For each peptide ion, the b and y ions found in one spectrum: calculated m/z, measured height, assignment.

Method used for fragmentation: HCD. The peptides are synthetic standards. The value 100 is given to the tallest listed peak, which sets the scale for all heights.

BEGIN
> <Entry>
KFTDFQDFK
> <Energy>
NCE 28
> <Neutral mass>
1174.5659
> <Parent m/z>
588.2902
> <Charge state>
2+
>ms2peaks
1047.4781[100] y8
900.4098[96] y7
294.1812[75] y2
882.3992[70] b7
147.1128[40] y1
684.3351[22] y5
276.1707[18] b2
799.3621[15] y6
409.2082[10] y3
492.2453[10] b4
639.3137[7] b5
537.2667[5] y4
377.2183[4] b3
END

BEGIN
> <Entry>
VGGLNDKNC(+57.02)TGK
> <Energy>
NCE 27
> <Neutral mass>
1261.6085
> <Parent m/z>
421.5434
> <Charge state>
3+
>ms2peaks
582.2773[100] y11(2+)
553.7666[15] y10(2+)
468.7138[9] y8(2+)
579.2555[5] y5
822.3774[5] y7
936.4203[5] y8
204.1343[4] y2
525.2559[4] y9(2+)
707.3505[4] y6
157.0972[3] b2
147.1128[2] y1
305.1819[2] y3
465.2126[2] y4
411.6924[1] y7(2+)
END

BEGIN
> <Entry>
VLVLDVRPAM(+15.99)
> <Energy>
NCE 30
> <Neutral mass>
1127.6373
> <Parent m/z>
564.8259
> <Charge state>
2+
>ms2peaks
213.1598[100] b2
916.4921[60] y8
817.4236[57] y7
704.3396[46] y6
589.3126[29] y5
312.2282[21] b3
334.1431[7] y3
490.2442[7] y4
1029.5762[4] y9
458.7497[3] y8(2+)
795.5087[3] b7
166.0532[2] y1
409.2155[2] y7(2+)
540.3392[2] b5
END

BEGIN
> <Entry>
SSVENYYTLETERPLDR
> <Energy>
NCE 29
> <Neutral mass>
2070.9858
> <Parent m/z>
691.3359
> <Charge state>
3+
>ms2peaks
899.9340[100] y14(2+)
835.4127[92] y13(2+)
696.8595[89] y11(2+)
778.3912[47] y12(2+)
615.3279[31] y10(2+)
949.4681[27] y15(2+)
175.1190[18] y1
891.9308[16] b15(2+)
175.0713[13] b2
564.8040[8] y9(2+)
274.1397[6] b3
500.2827[6] y4
403.1823[5] b4
508.2620[5] y8(2+)
443.7407[4] y7(2+)
656.3839[3] y5
680.2886[3] b6
517.2253[2] b5
886.4741[2] y7
992.9842[2] y16(2+)
328.6956[1] y5(2+)
END

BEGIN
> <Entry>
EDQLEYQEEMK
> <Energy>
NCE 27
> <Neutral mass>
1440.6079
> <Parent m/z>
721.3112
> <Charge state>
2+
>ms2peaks
956.4030[100] y7
827.3604[87] y6
1069.4871[49] y8
373.1354[31] b3
664.2971[27] y5
536.2385[18] y4
407.1959[15] y3
147.1128[13] y1
486.2195[11] b4
278.1533[10] y2
1197.5457[6] y9
245.0768[5] b2
599.2764[4] y9(2+)
615.2620[4] b5
1035.4265[2] b8
END